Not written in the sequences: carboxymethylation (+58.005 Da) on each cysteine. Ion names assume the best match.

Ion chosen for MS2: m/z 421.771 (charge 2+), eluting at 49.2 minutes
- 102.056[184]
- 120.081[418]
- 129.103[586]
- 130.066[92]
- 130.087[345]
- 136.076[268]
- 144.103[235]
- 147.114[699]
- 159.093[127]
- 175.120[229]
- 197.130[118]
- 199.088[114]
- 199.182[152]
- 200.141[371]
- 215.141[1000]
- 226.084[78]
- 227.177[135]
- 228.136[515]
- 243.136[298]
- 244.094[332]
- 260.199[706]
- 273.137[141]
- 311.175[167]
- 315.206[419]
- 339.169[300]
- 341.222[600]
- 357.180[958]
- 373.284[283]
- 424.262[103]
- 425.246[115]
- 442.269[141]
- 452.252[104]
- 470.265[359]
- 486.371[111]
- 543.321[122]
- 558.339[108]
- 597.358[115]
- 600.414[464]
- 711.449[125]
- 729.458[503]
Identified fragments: y1 147.114; y2 260.199; y3 373.284; y4 486.371; y5 600.414; y6 729.458; b2 243.136; b3 357.180; b4 470.265; y1-H2O 129.103; y1-NH3 130.087; y6-H2O 711.449; b3-H2O 339.169; b4-H2O 452.252; a2 215.141; a4 442.269; II-CO internal 199.182; NI-CO internal 200.141; EN-H2O internal 226.084; II internal 227.177; NI internal 228.136; EN internal 244.094; NII internal 341.222; imm E 102.056
Peptide: LENIILK
Estimated confidence: probable
Not ruled out: LENLIIK [outside chance]
The I/L forms fit the peaks equally well.
PTMs: none
Explained intensity: 76%
Observed mass: 841.527 Da
Stretches of unproven order: none

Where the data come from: Taxonomy: Mus musculus. Experimental condition: material: CD4+ T cells. Proteins were digested with trypsin. Acquisition was done on Orbitrap Fusion.